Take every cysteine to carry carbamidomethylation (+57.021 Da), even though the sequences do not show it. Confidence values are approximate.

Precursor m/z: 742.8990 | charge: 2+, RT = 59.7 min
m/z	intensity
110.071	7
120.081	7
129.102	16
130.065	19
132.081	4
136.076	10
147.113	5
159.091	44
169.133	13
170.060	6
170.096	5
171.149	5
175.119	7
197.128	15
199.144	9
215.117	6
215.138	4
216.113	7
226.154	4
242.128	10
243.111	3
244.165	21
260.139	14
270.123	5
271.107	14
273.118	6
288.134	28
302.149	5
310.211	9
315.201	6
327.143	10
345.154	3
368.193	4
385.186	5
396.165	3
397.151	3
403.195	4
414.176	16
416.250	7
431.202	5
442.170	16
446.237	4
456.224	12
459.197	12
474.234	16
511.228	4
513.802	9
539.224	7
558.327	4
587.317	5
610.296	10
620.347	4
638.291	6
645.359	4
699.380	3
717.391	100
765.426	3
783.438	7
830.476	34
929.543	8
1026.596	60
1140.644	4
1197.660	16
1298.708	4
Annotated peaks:
ion	m/z
y1+ +K	147.113
y2+ +P	244.165
y3+ +A	315.201
y4+ +T	416.250
y7+ +PGF	717.391
y8+ +L	830.476
y9+ +V	929.543
y10+ +P	1026.596
y10++	513.802
y11+ +N	1140.644
y12+ +G	1197.660
y13+ +T	1298.708
b2+ +WT	288.134
b3+ +G	345.154
b4+ +N	459.197
y1-H2O+	129.102
y2-H2O+	226.154
y7-H2O+	699.380
b2-H2O+	270.123
b3-H2O+	327.143
b4-NH3+	442.170
b5-NH3+	539.224
b6-NH3+	638.291
a2+	260.139
a4+	431.202
internal-PV-CO	169.133
internal-PV	197.128
internal-TGN	273.118
internal-PGF	302.149
internal-PVL	310.211
internal-GNPV	368.193
internal-PGFT	403.195
internal-PGFTA	474.234
imm F	120.081
imm W	159.091
Best hit: WTGNPVLPGFTAPK
Posterior probability: 99%
Calculated mass: 1483.7823 Da | Mass error: +0.7 ppm | Share of listed intensity explained: 72% | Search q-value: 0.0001 | Protein match: Xylulose kinase (xylB, Q2RGW8) | Species: Moorella thermoacetica | Order not fixed by the main ion series: P8-F10

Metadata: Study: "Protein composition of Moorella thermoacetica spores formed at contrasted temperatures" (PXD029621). Sample species: Moorella thermoacetica ATCC 39073. Experimental condition: strain: ATCC 39073; material: spores; treatment: sporulation at 55 °C; medium: meat liver agar; extract: total spore protein extract. Enzyme used for proteolysis: trypsin. Mass spectrometer: Exactive Plus. Fragmentation method: HCD.